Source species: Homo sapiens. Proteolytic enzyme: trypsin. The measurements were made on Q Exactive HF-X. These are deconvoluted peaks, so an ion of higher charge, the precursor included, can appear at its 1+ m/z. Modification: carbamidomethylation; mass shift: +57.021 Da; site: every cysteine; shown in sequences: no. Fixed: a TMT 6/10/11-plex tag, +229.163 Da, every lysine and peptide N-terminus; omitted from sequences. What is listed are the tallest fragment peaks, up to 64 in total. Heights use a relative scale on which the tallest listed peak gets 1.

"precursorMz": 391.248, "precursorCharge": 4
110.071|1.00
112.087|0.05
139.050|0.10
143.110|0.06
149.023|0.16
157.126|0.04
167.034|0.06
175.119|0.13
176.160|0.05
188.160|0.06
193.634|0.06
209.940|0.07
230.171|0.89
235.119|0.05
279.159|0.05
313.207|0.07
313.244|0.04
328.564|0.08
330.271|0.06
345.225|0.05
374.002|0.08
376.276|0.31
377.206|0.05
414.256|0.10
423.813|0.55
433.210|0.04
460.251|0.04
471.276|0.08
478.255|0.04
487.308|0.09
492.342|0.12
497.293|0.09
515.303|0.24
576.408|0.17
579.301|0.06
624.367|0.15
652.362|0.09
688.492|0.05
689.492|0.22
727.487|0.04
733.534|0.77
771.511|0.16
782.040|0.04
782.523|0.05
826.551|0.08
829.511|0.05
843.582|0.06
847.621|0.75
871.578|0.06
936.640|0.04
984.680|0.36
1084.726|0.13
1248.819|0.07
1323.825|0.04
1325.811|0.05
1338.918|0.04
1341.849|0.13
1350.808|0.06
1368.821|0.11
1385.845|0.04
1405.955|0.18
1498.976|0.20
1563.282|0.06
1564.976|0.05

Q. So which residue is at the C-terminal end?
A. K = lysine.

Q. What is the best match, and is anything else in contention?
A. M(ox)TTHLKK 99%

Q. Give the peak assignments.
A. 110.071 = imm H; 230.171 = intact tag; 733.534 = y2; 423.813 = y3++; 376.276 = y1; 515.303 = b3-CH4SO; 1084.726 = y5; 492.342 = y4++; 414.256 = b2-CH4SO; 652.362 = b4-CH4SO; 328.564 = y4+++; 579.301 = b3; 377.206 = b1; 478.255 = b2

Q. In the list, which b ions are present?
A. b1, b2 and b3.

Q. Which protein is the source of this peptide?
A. Small ubiquitin-related modifier 1 (SUMO1, P63165), residues 40 to 46.

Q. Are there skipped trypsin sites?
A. The number of missed sites is 1: after K6.